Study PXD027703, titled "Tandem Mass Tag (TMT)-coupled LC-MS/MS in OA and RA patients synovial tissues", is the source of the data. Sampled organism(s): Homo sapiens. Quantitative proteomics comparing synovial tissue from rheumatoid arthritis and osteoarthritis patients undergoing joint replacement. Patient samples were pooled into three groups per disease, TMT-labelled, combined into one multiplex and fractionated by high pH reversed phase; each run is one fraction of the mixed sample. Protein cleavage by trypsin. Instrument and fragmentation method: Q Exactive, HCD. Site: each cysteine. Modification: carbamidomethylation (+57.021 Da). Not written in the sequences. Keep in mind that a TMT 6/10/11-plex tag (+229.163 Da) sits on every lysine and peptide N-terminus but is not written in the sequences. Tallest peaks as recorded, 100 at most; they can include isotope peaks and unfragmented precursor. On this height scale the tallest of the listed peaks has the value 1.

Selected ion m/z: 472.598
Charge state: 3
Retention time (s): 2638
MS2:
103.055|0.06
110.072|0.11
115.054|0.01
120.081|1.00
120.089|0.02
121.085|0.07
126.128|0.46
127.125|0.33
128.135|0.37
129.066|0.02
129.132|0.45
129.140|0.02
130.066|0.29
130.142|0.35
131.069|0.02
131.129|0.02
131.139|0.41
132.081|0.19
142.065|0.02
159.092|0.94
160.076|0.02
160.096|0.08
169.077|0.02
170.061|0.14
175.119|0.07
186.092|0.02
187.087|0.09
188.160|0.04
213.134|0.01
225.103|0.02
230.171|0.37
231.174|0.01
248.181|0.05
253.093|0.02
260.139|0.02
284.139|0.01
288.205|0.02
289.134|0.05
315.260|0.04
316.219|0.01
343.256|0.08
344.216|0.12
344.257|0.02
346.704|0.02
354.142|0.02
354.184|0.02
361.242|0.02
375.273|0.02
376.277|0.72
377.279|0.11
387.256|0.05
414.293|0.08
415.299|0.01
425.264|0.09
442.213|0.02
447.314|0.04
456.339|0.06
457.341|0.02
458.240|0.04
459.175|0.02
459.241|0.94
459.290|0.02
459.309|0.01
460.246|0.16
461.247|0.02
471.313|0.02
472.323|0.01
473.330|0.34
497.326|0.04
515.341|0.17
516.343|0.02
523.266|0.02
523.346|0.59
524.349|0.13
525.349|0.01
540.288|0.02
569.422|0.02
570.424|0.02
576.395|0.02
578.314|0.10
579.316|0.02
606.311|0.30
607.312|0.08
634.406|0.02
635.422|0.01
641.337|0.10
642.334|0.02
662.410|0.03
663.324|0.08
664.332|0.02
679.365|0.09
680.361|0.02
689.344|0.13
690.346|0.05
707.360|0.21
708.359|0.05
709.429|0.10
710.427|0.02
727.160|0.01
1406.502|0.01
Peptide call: NDFTWFK
Estimated probability: 99%
Modifications: only the fixed ones; Theoretical neutral mass: 1414.7651 Da; Share of listed intensity explained: 75%; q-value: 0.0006; Source protein: Complement factor H (CFH, P08603); Protein's organism: Homo sapiens; Precursor neutral mass: 1414.772 Da
Ions assigned:
- immonium F, 120.081
- immonium W, 159.092
- b2, 459.241
- y1, 376.277
- y2, 523.346
- reporter ion, 126.128
- reporter ion, 129.132
- reporter ion, 131.139
- reporter ion, 128.135
- whole tag, 230.171
- reporter ion, 130.142
- reporter ion, 127.125
- b3, 606.311
- b4, 707.360
- b2 M+1, 460.246
- y2 M+1, 524.349
- b4-H2O, 689.344
- b1, 344.216
- y1 M+1, 377.279
- a3, 578.314
- y3, 709.429
- a4, 679.365
- immonium W M+1, 160.096
- b3 M+1, 607.312
- immonium F M+1, 121.085
- b4-H2O M+1, 690.346
- b4 M+1, 708.359
- y3 M+1, 710.427
- y3-NH3²⁺, 346.704
- a3 M+1, 579.316
- b2-NH3, 442.213
- b2 M+2, 461.247
- reporter ion, 129.140
- y2 M+2, 525.349
- a1, 316.219
- whole tag M+1, 231.174